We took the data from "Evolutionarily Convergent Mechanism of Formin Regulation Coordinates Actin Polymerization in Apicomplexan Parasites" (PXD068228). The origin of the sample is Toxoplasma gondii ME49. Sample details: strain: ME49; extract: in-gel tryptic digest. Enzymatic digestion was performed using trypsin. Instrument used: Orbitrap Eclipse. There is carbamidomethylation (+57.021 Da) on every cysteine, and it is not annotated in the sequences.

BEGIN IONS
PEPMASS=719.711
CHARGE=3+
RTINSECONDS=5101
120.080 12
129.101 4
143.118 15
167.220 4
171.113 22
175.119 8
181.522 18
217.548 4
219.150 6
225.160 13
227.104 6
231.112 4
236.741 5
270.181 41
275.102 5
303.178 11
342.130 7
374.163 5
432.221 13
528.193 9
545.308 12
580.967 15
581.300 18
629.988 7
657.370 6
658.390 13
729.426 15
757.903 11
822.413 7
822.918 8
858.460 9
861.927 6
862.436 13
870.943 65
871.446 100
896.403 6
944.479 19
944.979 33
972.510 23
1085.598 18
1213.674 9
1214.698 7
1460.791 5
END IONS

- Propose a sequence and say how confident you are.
  1) GLVFPEDADKLNEALIEQR	firm, 99%

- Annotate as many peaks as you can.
  871.45	y15++ isotope
870.94	y15++
270.18	b3+
944.98	y16++ isotope
972.51	y8+
171.11	b2+
944.48	y16++
1085.60	y9+
729.43	y6+
143.12	a2+
862.44	y15-NH3++
658.39	y5+
432.22	y3+
120.08	immonium F
545.31	y4+
757.90	y13++
303.18	y2+
858.46	y7+
528.19	int. PEDAD
822.92	y14++ isotope
175.12	y1+
342.13	int. PED
629.99	y16+++
822.41	y14++
227.10	int. PE